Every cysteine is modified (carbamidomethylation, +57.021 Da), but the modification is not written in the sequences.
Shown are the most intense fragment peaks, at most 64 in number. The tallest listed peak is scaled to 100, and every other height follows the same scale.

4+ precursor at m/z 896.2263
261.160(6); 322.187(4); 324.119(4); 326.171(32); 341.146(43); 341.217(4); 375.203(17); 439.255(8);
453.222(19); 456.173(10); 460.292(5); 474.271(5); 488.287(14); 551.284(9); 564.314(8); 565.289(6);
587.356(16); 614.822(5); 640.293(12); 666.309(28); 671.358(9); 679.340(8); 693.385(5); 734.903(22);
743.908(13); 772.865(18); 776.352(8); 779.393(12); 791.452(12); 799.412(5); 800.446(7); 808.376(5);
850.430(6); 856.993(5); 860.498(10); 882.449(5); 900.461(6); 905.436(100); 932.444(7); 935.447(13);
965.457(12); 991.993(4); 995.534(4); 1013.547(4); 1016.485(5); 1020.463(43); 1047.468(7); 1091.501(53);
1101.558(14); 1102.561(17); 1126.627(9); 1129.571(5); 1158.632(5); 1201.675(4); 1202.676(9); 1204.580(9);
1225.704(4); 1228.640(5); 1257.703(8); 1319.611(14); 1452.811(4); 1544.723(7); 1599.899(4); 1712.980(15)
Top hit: FINLVSCKPVVQTLLPLDPQDIADPEDEIFR (prob. 90%)
Modifications: only the fixed ones
Monoisotopic mass: 3580.8487 Da
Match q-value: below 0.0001
Residues whose order the peaks leave open: F1-I2, S6-V10, P16-D18, P19-Q20, E28-I29, F30-R31
Matched peaks: b(2) 261.160, y(2) 322.187, int PLD 326.171, int DPQ 341.146, int INL 341.217, b(3) 375.203, int LPLD 439.255, y(7)²⁺ 453.222, int DPQD 456.173, a(4) 460.292, b(4) 488.287, int PLDPQ 551.284, y(4) 564.314, b(5) 587.356, int PQDIAD 640.293, int PLDPQD 666.309, y(5) 679.340, b(12)²⁺ 693.385, b(13)-H2O²⁺ 734.903, b(13)²⁺ 743.908, y(13)²⁺ 772.865, b(14)-H2O²⁺ 791.452, b(14)²⁺ 800.446, y(6) 808.376, b(15)²⁺ 856.993, y(7) 905.436, y(16)²⁺ 935.447, y(17)²⁺ 991.993, y(8) 1020.463, y(9) 1091.501, b(10) 1158.632, y(10) 1204.580, b(11) 1257.703, y(11) 1319.611, y(13) 1544.723, b(14) 1599.899, b(15) 1712.980

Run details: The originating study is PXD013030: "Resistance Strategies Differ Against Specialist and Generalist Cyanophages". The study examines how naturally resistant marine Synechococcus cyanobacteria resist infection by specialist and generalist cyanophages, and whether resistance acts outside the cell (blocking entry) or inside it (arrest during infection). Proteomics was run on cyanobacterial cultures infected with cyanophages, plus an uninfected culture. Proteolytic enzyme: trypsin. The spectra come from Q Exactive, and fragmentation was by HCD.